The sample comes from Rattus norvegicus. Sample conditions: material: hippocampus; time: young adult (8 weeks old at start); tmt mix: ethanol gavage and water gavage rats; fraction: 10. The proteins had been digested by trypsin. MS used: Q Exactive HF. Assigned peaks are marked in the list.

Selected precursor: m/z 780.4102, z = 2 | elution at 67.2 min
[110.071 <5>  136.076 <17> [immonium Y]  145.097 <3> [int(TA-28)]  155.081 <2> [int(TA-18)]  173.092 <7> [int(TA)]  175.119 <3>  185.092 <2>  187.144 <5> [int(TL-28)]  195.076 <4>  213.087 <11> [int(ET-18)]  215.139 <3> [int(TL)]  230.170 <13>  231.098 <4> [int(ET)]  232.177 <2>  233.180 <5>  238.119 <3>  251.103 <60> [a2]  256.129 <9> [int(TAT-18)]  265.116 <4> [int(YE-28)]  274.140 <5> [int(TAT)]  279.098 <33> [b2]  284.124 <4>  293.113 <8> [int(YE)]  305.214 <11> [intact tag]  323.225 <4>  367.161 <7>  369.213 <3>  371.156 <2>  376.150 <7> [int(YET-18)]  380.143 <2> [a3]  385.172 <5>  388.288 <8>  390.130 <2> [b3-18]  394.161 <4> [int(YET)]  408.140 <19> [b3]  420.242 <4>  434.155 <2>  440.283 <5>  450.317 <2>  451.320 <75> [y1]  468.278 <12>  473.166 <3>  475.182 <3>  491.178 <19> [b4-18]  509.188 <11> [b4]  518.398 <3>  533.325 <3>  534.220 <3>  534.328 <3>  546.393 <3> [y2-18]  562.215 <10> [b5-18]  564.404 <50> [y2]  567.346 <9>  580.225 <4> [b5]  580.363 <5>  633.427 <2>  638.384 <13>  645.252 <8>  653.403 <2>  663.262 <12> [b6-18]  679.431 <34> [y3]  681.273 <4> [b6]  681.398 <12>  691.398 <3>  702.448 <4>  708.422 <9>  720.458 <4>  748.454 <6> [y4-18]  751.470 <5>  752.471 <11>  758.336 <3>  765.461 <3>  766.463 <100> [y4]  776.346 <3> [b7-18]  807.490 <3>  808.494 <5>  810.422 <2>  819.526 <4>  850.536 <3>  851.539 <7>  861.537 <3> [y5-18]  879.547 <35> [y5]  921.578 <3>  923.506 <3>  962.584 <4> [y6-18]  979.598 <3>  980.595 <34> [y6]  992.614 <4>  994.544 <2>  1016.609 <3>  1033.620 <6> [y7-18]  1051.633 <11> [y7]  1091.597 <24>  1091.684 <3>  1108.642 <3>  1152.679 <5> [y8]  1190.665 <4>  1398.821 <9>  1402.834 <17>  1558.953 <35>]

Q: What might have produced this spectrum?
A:
  DYETATLSDIK(tmtpro) (prob. 0.99)

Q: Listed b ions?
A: b2, b3, b4, b5 and b6.